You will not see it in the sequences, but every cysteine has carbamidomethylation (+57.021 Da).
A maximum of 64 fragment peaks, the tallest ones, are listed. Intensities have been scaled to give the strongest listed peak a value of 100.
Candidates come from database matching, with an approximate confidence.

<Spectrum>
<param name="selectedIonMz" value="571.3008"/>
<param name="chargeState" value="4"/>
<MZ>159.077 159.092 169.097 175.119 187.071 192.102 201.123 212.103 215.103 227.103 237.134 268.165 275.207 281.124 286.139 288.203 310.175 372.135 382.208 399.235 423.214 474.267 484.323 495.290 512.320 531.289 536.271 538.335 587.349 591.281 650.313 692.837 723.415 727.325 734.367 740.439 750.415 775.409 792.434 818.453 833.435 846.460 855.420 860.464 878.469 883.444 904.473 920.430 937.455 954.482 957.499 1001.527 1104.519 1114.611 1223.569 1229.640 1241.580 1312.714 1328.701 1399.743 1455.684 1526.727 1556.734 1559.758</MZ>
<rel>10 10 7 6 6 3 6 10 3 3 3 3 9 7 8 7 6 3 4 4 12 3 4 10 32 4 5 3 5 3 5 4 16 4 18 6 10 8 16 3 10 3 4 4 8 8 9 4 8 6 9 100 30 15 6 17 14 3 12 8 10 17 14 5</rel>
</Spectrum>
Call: KGVNLPNCAVDLPAVSEQDKK
Est. probability: 99%
Modified residues: only the fixed ones | Chemical formula: C97H164N28O33S | Theoretical neutral mass: 2281.1736 Da | Error: +0.2 ppm | Intensity explained: 53% | Backbone bonds with an ion: 12 of 20 | Protein match: Pyruvate kinase (NEMVEDRAFT_v1g157664, A7RER9) | Residues the ladder does not order: K1-N4, P6-N7, S16-D19
Peaks accounted for: b2-NH3 = 169.097; internal-PN = 212.103; internal-VD = 215.103; b3-NH3 = 268.165; y2 = 275.207; internal-AVD = 286.139; internal-PNC = 372.135; b4-NH3 = 382.208; b4 = 399.235; a5 = 484.323; b5-NH3 = 495.290; b5 = 512.320; b7 = 723.415; y6 = 734.367; y7 = 833.435; b8 = 883.444; y8 = 904.473; b9-NH3 = 937.455; b9 = 954.482; y9 = 1001.527; y10 = 1114.611; y11 = 1229.640; y12 = 1328.701; y13 = 1399.743

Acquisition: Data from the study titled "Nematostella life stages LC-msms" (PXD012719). organism=Nematostella vectensis. Digestion: trypsin. MS instrument: Q Exactive. Note that fragments of known charge are reported as if singly charged.